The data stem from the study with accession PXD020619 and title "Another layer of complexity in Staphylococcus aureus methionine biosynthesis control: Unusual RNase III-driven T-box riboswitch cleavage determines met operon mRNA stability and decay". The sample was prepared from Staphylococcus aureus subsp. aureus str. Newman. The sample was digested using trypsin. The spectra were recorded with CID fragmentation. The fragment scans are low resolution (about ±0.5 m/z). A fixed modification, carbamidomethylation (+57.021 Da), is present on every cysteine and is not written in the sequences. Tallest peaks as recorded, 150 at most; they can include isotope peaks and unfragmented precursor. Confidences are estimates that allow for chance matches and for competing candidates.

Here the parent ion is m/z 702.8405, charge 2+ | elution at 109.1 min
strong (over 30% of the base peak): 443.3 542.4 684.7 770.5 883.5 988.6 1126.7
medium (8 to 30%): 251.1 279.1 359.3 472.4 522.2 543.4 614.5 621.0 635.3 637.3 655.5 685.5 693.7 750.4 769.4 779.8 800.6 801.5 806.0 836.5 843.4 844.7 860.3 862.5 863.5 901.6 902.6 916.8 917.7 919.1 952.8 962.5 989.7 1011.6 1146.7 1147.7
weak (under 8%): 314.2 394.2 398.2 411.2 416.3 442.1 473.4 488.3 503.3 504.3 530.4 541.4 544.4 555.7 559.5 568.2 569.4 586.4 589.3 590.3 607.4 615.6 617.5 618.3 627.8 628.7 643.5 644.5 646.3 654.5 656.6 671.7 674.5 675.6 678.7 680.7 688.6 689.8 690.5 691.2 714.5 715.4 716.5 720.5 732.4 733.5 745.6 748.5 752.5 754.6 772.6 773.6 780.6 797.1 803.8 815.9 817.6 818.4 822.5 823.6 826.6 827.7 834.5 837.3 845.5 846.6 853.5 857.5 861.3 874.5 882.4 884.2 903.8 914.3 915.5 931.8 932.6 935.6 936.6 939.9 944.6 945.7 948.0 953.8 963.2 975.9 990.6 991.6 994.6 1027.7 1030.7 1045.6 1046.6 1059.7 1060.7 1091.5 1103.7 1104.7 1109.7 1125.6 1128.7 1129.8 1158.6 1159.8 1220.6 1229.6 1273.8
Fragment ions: a(2) at 251.1; b(2) at 279.1; y(2) at 314.2; b(3) at 394.2; y(3) at 443.3; b(4)-H2O at 504.3; b(4) at 522.2; y(4) at 542.4; y(4) M+1 at 543.4; b(5)-NH3 at 618.3; b(5) at 635.3; y(5) at 655.5; y(5) M+1 at 656.6; b(6)-H2O at 732.4; b(6) at 750.4; y(6) at 770.5; b(7) at 863.5; y(7) at 883.5; b(8) at 962.5; y(8)-NH3 at 994.6; y(8) at 1011.6; b(9) at 1091.5; y(9) at 1126.7; b(10) at 1220.6; y(10) at 1273.8
ID: MFDQLDIVEER[Label:13C(6)15N(4)]
Conf.: 0.99
Could also be: none
Formula: C54[13C]6H95N11[15N]4O21S
Calculated monoisotopic mass: 1403.6630 Da
Intensity explained: 38%
Backbone bonds with an ion: 10 of 10
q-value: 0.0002
From protein: Peptide chain release factor 1 (prfA, A6QIW2)
Protein positions: 1-11
Measured neutral mass: 1403.666 Da
Order taken from the database: none